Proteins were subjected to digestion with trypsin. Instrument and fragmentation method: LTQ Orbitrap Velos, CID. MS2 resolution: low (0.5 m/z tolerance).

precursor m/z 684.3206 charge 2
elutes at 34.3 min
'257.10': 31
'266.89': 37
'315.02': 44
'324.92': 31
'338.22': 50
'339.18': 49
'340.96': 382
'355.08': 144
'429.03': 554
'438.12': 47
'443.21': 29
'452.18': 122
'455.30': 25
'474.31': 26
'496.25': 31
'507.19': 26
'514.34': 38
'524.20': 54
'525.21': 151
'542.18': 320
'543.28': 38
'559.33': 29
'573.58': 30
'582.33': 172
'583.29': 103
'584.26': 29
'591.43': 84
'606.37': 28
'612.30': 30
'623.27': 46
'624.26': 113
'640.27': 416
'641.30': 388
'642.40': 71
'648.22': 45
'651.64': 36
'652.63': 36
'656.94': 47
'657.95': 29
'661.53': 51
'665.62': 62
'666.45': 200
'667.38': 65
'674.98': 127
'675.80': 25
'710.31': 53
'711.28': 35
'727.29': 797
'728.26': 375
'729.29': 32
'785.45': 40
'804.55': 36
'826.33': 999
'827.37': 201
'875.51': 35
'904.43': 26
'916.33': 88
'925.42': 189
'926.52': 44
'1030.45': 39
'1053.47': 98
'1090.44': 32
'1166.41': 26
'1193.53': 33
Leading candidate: GEQQVVSGMNYR, 0.99
Chemical formula: C56H90N18O20S
Monoisotopic mass: 1366.6299 Da
Precursor error: -2.4 ppm
Explained intensity: 56%
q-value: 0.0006
Stretches of unproven order: G1-E2
Labelled peaks: {"b3": 315.02, "y2": 338.22, "y6-H2O^2": 355.08, "b4": 443.21, "y3": 452.18, "b5-H2O": 524.20, "b5-NH3": 525.21, "b5": 542.18, "b5 isotope": 543.28, "y10-H2O^2": 582.33, "y10^2": 591.43, "b6-NH3": 624.26, "y5": 640.27, "y6": 727.29, "b8": 785.45, "y7": 826.33, "y7 isotope": 827.37, "b9": 916.33, "y8": 925.42, "y8 isotope": 926.52, "b10": 1030.45, "y9": 1053.47, "b11": 1193.53}